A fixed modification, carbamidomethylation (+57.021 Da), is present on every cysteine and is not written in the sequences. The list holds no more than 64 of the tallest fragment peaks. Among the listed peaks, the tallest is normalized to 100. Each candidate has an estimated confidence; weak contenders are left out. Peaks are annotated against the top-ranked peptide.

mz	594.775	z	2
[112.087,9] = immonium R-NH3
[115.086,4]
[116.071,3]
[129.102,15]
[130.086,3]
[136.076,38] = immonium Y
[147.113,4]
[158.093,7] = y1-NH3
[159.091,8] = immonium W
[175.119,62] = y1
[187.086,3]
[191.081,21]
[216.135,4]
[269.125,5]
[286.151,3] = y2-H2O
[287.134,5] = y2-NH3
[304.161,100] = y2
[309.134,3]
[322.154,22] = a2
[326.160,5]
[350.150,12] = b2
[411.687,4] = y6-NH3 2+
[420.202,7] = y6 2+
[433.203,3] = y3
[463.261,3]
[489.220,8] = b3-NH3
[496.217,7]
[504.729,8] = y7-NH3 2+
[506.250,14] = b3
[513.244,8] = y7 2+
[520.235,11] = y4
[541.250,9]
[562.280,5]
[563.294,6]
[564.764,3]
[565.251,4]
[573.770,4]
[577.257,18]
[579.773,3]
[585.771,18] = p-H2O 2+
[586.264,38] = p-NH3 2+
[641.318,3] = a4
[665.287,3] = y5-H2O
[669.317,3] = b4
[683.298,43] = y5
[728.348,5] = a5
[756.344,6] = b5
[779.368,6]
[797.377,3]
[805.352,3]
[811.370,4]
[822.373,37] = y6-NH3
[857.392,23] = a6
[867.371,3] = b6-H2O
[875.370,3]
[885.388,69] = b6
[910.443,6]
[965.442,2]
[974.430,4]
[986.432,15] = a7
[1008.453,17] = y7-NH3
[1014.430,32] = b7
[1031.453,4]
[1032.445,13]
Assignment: YWRYSEER (high, 99%)
Calculated monoisotopic mass: 1187.5360 Da
Bonds covered: 7 of 7
Neutral mass: 1187.535 Da

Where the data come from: The sample: run type: standard. Ions fragmented via HCD. The peptides are synthetic standards.